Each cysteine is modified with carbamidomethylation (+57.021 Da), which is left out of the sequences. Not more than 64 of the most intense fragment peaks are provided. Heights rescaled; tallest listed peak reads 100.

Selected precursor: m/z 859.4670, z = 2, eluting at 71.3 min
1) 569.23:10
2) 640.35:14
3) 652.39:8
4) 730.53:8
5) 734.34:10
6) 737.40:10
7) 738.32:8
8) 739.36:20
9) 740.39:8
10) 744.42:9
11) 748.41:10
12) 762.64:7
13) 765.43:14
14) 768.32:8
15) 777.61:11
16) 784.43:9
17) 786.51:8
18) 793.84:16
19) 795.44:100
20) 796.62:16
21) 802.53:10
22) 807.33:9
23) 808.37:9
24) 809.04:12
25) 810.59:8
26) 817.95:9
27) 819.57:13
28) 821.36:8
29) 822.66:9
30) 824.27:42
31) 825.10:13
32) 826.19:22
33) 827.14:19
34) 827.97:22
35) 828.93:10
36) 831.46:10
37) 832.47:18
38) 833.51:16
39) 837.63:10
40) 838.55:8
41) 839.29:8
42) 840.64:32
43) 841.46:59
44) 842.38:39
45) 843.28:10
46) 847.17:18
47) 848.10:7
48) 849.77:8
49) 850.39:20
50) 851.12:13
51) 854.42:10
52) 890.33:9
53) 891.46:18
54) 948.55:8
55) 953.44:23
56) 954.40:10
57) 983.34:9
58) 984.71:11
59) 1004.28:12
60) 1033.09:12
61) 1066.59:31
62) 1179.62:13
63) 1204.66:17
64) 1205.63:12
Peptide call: YFEVILVDVAHSAVR, fairly high
Precursor mass error: -0.3 ppm
Intensity explained: 19%
Backbone bonds with an ion: 7 of 14
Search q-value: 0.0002
Fragment annotation:
- 569.23: y5
- 640.35: y6
- 652.39: b5
- 737.40: a6
- 739.36: y7
- 740.39: y7+i
- 765.43: b6
- 850.39: precursor-18(2+)
- 854.42: y8
- 953.44: y9
- 954.40: y9+i
- 1066.59: y10
- 1179.62: y11

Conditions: Enzyme: trypsin. How were the ions fragmented? By CID. Expect fragment mass errors of up to 0.5 m/z.